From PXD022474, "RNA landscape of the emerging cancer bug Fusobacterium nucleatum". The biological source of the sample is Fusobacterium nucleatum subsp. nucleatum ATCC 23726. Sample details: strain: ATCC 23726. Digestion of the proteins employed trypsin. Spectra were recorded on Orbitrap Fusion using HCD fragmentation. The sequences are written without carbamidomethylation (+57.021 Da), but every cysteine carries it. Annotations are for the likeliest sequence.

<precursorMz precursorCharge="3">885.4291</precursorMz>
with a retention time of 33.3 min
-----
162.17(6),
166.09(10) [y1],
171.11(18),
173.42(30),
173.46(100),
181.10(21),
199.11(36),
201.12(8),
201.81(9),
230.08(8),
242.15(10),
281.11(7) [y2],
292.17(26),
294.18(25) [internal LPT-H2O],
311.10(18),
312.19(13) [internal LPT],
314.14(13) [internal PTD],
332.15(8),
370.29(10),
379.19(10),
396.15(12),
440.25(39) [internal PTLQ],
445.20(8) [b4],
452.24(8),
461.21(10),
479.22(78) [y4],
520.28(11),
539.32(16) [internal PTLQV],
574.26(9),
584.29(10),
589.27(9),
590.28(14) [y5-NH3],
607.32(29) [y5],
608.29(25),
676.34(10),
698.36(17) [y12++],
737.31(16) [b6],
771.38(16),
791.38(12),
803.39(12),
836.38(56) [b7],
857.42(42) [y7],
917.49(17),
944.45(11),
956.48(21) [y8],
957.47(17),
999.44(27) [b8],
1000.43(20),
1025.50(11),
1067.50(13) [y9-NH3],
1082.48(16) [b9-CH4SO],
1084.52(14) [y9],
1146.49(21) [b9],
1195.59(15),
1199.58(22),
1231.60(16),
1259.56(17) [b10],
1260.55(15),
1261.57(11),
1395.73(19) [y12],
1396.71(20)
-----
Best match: DSNKYEVYM(ox)LPTLQVSYKPTDF (prob. 0.99)
Monoisotopic mass: 2653.2622 Da
Intensity explained: 45%
Backbone bonds with an ion: 13 of 21
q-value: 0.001
From protein: Major outer membrane protein (HMPREF0397_1003, D5RCR8)
Position in protein: 308-329
Precursor neutral mass: 2653.265 Da
Cleavage: one end was not made by the enzyme